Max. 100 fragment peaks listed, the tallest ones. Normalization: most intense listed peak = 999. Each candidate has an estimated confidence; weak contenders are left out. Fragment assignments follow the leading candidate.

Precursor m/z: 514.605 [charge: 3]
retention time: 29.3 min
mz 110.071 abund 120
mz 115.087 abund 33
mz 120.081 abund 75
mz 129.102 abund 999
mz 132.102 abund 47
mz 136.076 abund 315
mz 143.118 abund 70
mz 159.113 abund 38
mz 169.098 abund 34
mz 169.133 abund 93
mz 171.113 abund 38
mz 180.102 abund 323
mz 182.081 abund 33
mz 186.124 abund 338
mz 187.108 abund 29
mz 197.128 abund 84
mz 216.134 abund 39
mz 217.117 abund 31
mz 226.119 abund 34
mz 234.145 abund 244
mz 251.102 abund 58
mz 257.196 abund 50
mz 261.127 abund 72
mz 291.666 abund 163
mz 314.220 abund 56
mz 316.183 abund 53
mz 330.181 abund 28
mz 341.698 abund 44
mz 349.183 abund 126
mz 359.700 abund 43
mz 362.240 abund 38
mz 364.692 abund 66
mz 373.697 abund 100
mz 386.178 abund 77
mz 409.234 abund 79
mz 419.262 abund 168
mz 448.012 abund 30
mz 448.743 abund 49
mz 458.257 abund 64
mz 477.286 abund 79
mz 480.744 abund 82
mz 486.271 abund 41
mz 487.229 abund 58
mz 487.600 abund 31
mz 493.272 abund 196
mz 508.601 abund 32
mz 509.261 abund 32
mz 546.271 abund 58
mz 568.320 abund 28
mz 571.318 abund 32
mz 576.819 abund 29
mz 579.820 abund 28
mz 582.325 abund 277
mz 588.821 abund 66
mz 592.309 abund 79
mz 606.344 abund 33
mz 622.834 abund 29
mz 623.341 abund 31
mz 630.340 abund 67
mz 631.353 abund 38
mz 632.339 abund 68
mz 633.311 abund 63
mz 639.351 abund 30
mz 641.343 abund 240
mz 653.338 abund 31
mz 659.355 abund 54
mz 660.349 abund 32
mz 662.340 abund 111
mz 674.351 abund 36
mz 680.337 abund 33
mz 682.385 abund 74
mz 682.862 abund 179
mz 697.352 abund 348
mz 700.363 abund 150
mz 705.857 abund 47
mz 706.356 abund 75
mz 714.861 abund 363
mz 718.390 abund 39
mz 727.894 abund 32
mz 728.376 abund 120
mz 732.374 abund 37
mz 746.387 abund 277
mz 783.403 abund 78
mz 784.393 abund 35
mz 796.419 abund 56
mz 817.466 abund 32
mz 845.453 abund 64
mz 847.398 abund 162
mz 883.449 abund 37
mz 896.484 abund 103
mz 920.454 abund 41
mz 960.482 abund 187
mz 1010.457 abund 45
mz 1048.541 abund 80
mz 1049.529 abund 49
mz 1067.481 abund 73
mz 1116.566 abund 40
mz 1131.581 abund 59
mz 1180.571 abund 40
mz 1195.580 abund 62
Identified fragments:
| m/z | ion |
|---|---|
| 234.15 | y2+ |
| 362.24 | y3+ |
| 419.26 | y4+ |
| 582.33 | y5+ |
| 291.67 | y5++ |
| 697.35 | y6+ |
| 349.18 | y6++ |
| 796.42 | y7+ |
| 883.45 | y8+ |
| 576.82 | y10++ |
| 641.34 | y11++ |
| 714.86 | y12++ |
| 261.13 | b2+ |
| 546.27 | b4+ |
| 659.36 | b5+ |
| 330.18 | b5++ |
| 746.39 | b6+ |
| 373.70 | b6++ |
| 845.45 | b7+ |
| 960.48 | b8+ |
| 480.74 | b8++ |
| 1180.57 | b10+ |
| 216.13 | y2-H2O+ |
| 217.12 | y2-NH3+ |
| 632.34 | y11-H2O++ |
| 682.86 | y12-CH4SO++ |
| 705.86 | y12-H2O++ |
| 197.13 | b2-CH4SO+ |
| 682.39 | b6-CH4SO+ |
| 728.38 | b6-H2O+ |
| 364.69 | b6-H2O++ |
| 896.48 | b8-CH4SO+ |
| 1116.57 | b10-CH4SO+ |
| 718.39 | a6+ |
| 817.47 | a7+ |
| 493.27 | precursor-CH4SO+++ |
| 508.60 | precursor-H2O+++ |
| 159.11 | internal SV-CO |
| 169.10 | internal SV-H2O |
| 186.12 | internal GK |
| 187.11 | internal SV |
| 257.20 | internal KK |
| 314.22 | internal GKK |
| 477.29 | internal YGKK |
| 486.27 | internal ERLS |
| 136.08 | immonium Y |
| 706.36 | y12-H2O++ iso1 |
Best match: LM[Oxidation]ERLSVDYGKKS, very high
Modified residues: oxidation on M2
Intensity explained: 56%
Cleavages seen: 11 of 12
Observed mass: 1540.793 Da
Residues whose order the peaks leave open: K12-S13

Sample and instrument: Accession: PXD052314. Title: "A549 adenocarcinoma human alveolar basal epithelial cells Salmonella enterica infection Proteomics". The study's record names Escherichia coli and Homo sapiens. Protease digestion: not performed. Spectra were acquired by HCD fragmentation; the instrument was Orbitrap Exploris 480.